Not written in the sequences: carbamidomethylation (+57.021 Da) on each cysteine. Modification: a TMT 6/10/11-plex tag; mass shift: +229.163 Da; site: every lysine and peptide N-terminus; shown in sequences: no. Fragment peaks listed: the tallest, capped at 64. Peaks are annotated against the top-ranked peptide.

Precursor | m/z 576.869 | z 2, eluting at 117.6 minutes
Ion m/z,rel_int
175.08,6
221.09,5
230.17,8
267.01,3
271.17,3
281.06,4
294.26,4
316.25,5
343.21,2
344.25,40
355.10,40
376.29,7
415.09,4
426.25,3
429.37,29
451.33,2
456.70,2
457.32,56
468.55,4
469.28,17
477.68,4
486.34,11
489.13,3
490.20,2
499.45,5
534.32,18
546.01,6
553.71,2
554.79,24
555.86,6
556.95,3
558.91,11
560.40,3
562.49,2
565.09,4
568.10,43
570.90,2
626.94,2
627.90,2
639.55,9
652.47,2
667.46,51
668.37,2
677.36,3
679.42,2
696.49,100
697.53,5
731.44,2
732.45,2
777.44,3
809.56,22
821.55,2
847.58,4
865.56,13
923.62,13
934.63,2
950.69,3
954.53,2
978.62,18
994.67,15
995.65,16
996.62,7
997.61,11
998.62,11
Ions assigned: 175.08 = y1, 271.17 = y2-NH3, 316.25 = a1, 344.25 = b1, 429.37 = a2, 457.32 = b2, 469.28 = y4-NH3, 486.34 = y4, 568.10 = precursor-H2O++, 667.46 = b4, 668.37 = b4 isotope, 679.42 = y6-NH3, 696.49 = y6, 697.53 = y6 isotope, 809.56 = y7, 847.58 = b6-H2O, 865.56 = b6, 950.69 = a7, 978.62 = b7
Candidate: NIPIPTLR, 99%
Molecular formula: C50[13C]4H94N13[15N]O13
Bond coverage: 5 of 7
Species: Homo sapiens
Measured neutral mass: 1151.723 Da

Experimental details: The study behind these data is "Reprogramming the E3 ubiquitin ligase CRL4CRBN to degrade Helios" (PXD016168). Material from Homo sapiens was analysed. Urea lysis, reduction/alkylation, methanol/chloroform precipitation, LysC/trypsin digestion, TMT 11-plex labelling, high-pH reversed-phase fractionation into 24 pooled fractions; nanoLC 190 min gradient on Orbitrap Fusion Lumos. Experimental condition: run type: fraction series; strain: Jurkat; material: cells; health: T-cell acute lymphoblastic leukemia cell line; time: 4 hours; tmt channels: vehicle (DMSO) x3, ALV1 1 µM, ALV2 1 µM; fraction: 7. The protein sample was treated with trypsin for digestion. Instrument: Orbitrap Fusion Lumos; fragmentation: CID. Low-resolution MS/MS; allow 0.5 m/z on fragment masses.